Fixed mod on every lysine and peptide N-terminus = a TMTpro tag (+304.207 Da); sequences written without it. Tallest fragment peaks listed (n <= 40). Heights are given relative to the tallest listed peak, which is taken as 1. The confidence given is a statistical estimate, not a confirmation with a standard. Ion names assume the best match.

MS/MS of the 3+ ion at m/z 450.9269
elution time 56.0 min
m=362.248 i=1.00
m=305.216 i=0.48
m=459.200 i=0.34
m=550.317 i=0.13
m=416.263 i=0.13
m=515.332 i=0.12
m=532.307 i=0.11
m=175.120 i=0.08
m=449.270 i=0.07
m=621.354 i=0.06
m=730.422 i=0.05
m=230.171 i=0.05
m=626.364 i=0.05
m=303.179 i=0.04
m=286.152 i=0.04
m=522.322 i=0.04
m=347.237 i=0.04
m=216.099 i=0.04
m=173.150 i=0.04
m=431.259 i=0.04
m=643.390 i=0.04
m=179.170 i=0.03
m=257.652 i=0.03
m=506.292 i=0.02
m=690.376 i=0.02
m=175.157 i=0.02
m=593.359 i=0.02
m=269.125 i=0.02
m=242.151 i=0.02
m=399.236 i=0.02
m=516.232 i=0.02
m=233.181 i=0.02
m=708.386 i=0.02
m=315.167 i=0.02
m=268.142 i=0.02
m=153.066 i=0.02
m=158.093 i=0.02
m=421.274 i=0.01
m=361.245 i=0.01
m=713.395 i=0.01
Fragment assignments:
y1	175.12
y2	303.18
y3	416.26
y4	515.33
y5	643.39
y6	730.42
b2	449.27
b3	550.32
b4	621.35
b5	708.39
y1-17	158.09
y2-17	286.15
y3-17	399.24
y5-17	626.36
y6-17	713.40
b2-18	431.26
b3-18	532.31
b5-18	690.38
a2	421.27
a3	522.32
a4	593.36
internal-SQV	315.17
tag ion	305.22
Candidates:
- GSTASQVLQR (confidence 99%)
Formula: C50[13C]7H100N16[15N]2O19; Share of listed intensity explained: 48%; Cleavages seen: 8 of 9; Source protein: Solute carrier family 25 member 3 (Slc25a3, Q8VEM8); Location: 291-300; Observed mass: 1349.759 Da; Order not shown by the fragments: G1-S2

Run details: The material is from Mus musculus. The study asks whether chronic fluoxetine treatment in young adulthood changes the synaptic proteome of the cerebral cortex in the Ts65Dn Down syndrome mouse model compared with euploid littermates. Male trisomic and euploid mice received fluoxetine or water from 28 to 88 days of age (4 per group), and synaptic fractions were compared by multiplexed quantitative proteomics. The proteins underwent trypsin digestion. These spectra were measured on Orbitrap Fusion.